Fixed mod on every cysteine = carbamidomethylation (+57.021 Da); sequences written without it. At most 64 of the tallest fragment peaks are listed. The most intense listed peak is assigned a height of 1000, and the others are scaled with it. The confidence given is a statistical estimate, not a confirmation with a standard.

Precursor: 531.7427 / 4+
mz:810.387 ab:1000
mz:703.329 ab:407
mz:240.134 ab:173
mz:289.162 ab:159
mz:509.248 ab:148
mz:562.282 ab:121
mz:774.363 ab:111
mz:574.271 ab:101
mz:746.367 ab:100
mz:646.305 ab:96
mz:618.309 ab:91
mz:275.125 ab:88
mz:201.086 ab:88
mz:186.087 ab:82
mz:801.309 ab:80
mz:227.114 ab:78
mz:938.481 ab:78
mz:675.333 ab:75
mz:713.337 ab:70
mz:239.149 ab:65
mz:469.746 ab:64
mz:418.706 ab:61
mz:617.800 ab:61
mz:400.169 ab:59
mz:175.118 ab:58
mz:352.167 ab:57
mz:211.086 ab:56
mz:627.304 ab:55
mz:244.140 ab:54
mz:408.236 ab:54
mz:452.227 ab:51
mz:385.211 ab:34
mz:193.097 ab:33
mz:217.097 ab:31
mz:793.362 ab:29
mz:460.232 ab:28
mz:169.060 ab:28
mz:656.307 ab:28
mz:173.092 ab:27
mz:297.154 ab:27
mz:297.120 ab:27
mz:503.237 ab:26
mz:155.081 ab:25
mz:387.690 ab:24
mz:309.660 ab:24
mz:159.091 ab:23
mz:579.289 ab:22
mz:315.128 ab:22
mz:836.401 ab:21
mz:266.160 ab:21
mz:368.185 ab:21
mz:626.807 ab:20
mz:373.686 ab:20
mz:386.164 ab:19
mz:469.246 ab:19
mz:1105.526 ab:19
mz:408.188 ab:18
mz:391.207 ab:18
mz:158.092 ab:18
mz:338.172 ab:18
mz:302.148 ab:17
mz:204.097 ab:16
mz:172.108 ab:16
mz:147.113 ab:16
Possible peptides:
#1 SRFS(ph)WGAEGQKPGFGYGGR [99%]
Mods: phosphorylation on S4; Formula: C92H131N28O29P; Intensity explained: 69%; Bonds covered: 13 of 18; Neutral mass: 2122.942 Da
Fragment ions: 155.081 is int PG, 158.092 is y1-NH3, 159.091 is immonium W, 173.092 is int AE-CO, 175.118 is y1, 186.087 is int GQ, 201.086 is int AE, 227.114 is b2-NH3, 244.140 is b2, 289.162 is y3, 297.120 is int EGQ-H2O, 302.148 is int PGF, 315.128 is int EGQ, 352.167 is b6-H3PO4 2+, 386.164 is int AEGQ, 387.690 is b7-H3PO4 2+, 391.207 is b3, 452.227 is y4, 460.232 is b4-H3PO4, 469.746 is y9 2+, 509.248 is y5, 562.282 is y11 2+, 617.800 is y12-H2O 2+, 626.807 is y12 2+, 646.305 is b5-H3PO4, 656.307 is y6, 703.329 is b6-H3PO4, 713.337 is y7, 774.363 is b7-H3PO4, 793.362 is y8-NH3, 801.309 is b6, 810.387 is y8, 938.481 is y9

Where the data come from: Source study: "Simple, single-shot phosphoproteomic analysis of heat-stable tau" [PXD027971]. The study's record names Macaca mulatta and Rattus norvegicus. The protease used was trypsin. Tandem mass spectra were obtained on Q Exactive.